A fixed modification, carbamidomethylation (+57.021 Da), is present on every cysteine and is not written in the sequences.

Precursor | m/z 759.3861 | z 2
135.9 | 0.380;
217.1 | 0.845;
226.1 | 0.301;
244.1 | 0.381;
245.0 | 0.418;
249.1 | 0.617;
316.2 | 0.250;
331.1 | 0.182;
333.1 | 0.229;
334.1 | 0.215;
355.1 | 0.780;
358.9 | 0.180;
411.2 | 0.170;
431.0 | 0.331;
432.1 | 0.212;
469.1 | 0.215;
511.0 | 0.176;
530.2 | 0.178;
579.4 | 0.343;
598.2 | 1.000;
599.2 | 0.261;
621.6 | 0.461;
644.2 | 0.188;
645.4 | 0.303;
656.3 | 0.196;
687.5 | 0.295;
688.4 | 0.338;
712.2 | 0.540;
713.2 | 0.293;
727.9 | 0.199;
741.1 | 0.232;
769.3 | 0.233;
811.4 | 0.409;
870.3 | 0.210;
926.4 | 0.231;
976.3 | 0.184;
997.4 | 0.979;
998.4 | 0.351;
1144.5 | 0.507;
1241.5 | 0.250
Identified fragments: 244.1 y2; 598.2 y5; 712.2 y6; 811.4 y7; 926.4 y8; 997.4 y9; 1144.5 y10; 1241.5 y11; 621.6 y11^2; 226.1 y2-H2O; 355.1 y3-H2O; 249.1 a2; 599.2 y5 isotope; 713.2 y6 isotope; 998.4 y9 isotope
Ranking: {"YIPFADVNPQEPK": "99%"}
Mods: none | Monoisotopic mass: 1516.7562 Da | Precursor mass error: +1.0 ppm | Intensity explained: 52% | Backbone bonds with an ion: 8 of 12 | Protein match: Leucine--tRNA ligase (leuS, Q114V5) | Residues: 588-600 | Taxon: Trichodesmium erythraeum

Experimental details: The sample was taken from Trichodesmium erythraeum IMS101. Conditions of this sample: strain: IMS101. Proteins were proteolysed with trypsin. Run on Orbitrap Fusion. Fragment tolerance: 0.5 m/z.